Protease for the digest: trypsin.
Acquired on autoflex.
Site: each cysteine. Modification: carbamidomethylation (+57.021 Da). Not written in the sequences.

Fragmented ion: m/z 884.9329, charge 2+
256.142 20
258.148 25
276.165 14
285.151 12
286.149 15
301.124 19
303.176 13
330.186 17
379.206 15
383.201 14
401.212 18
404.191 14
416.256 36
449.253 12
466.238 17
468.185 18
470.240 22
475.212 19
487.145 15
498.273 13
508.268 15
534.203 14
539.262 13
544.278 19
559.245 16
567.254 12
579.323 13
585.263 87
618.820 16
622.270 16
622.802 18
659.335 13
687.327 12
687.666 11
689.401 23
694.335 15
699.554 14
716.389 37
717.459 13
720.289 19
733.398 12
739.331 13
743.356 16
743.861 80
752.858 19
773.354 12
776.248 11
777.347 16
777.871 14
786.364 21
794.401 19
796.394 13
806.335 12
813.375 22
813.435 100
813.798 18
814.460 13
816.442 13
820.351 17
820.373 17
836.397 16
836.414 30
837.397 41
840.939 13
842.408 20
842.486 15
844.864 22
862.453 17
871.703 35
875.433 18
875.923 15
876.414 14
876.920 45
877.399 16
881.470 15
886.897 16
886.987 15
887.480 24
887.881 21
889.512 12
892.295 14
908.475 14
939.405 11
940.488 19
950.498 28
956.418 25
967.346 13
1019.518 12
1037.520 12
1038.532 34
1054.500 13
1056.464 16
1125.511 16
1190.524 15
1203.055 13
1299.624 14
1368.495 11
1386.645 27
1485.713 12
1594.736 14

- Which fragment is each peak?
  813.435 [y(7)]; 585.263 [b(5)]; 716.389 [y(6)]; 416.256 [y(4)]; 950.498 [y(8)]; 1386.645 [y(12)]; 956.418 [b(8)]; 470.240 [b(4)]; 256.142 [a(2)]; 743.356 [y(13)^2+]; 836.397 [y(14)^2+]; 1190.524 [b(10)]; 875.923 [p-18^2+]; 286.149 [y(3)-17]; 383.201 [b(3)]; 1299.624 [y(11)]; 1594.736 [b(14)]; 876.414 [p-17^2+]; 579.323 [y(5)]; 796.394 [y(7)-17]; 303.176 [y(3)]; 1019.518 [y(9)-18]; 1485.713 [y(13)]; 567.254 [b(5)-18]; 1037.520 [y(9)]

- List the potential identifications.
  PWVSDFSHPHYLAGR (firm, 99%)

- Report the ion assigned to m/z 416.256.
  m/z 416.256 is y(4): the last 4 residues (LAGR), charge 1+.

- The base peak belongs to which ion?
  The peak at m/z 813.435 is assigned to y(7), which represents the last 7 residues (PHYLAGR), charge 1+.

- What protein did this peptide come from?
  Cytosolic non-specific dipeptidase (CNDP2, Q96KP4), residues 384 to 398.

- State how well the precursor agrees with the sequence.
  From the calculated m/z, 884.9313, an error of +1.8 ppm follows.